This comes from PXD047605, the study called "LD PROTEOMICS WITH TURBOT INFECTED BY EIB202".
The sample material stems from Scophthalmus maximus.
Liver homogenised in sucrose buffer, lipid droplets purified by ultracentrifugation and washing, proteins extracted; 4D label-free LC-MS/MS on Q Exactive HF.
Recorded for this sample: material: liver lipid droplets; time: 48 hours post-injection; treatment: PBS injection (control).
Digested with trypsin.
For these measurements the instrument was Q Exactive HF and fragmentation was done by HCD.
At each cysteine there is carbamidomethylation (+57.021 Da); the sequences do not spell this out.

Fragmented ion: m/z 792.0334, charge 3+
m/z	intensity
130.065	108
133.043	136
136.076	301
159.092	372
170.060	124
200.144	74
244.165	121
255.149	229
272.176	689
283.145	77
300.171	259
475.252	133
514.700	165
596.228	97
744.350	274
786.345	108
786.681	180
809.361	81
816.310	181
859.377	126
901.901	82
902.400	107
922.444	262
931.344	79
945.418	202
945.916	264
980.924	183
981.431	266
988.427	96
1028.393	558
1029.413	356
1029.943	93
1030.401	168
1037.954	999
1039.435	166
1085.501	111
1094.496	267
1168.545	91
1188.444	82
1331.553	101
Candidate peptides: {"WLNASGRPDEPYEDGPDGSSPK": 0.90}
Mass error: +11.5 ppm
Backbone bonds with an ion: 10 of 21
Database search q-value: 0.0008
Neutral mass: 2373.078 Da
Residues whose order the peaks leave open: G6-Y12, G15-D17, G18-S20, P21-K22
Annotation:
130.065	108	none
133.043	136	none
136.076	301	imm. Y
159.092	372	imm. W
170.060	124	none
200.144	74	none
244.165	121	y2
255.149	229	none
272.176	689	a2
283.145	77	none
300.171	259	b2
475.252	133	y5
514.700	165	none
596.228	97	none
744.350	274	y8
786.345	108	parent-NH3 3+
786.681	180	parent-NH3 3+ M+1
809.361	81	none
816.310	181	none
859.377	126	y9
901.901	82	y17 2+
902.400	107	y17 2+ M+1
922.444	262	none
931.344	79	none
945.418	202	y18 2+
945.916	264	y18 2+ M+1
980.924	183	y19 2+
981.431	266	y19 2+ M+1
988.427	96	y10
1028.393	558	none
1029.413	356	none
1029.943	93	none
1030.401	168	none
1037.954	999	y20 2+
1039.435	166	none
1085.501	111	y21-H2O 2+
1094.496	267	y21 2+
1168.545	91	none
1188.444	82	none
1331.553	101	none